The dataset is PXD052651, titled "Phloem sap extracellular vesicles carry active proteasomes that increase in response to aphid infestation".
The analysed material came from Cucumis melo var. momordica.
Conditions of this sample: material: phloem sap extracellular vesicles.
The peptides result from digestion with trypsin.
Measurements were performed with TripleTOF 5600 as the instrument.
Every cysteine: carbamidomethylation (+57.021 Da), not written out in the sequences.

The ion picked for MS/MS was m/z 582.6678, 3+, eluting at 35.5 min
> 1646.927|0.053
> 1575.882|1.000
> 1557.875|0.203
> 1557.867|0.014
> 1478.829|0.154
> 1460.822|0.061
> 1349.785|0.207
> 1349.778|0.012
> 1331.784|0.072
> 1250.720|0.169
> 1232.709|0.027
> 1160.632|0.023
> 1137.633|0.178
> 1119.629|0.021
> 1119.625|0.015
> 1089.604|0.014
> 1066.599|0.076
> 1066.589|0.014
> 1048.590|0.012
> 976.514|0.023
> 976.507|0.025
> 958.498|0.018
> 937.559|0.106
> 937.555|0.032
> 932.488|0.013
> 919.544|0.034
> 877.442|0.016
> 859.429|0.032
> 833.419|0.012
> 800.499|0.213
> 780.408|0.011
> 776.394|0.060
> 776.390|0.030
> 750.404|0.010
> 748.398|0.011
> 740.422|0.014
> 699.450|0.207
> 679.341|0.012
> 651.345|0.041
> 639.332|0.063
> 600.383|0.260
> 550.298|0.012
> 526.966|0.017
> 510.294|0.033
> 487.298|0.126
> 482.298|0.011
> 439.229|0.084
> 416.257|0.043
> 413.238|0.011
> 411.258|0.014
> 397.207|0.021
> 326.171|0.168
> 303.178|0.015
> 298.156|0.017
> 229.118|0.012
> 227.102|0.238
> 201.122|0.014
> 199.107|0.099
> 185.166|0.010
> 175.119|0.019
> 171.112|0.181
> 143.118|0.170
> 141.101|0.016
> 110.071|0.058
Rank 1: VAPEVIAEHTVLALQR
Confidence: very strong
Close rivals: nothing close
Mods: none
Monoisotopic mass: 1744.9836 Da
Mass error: -1.1 ppm
Intensity explained: 87%
Cleavages seen: 15 of 15
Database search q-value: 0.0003
From protein: Fructose-bisphosphate aldolase (E5676_scaffold202G001050, A0A5D3C653)
Observed mass: 1744.982 Da
Peak labels:
175.119 y1
303.178 y2
416.257 y3
487.298 y4
600.383 y5
699.450 y6
800.499 y7
937.559 y8
1066.599 y9
1137.633 y10
1250.720 y11
1349.785 y12
1478.829 y13
1575.882 y14
1646.927 y15
171.112 b2
397.207 b4
919.544 y8-18
1048.590 y9-18
1119.629 y10-18
1232.709 y11-18
1331.784 y12-18
1460.822 y13-18
1557.875 y14-18
143.118 a2
199.107 int(PE-28)
201.122 int(TV)
227.102 int(PE)
229.118 int(EV)
326.171 int(PEV)
413.238 int(EVIA)
510.294 int(PEVIA)
639.332 int(PEVIAE)
110.071 imm. H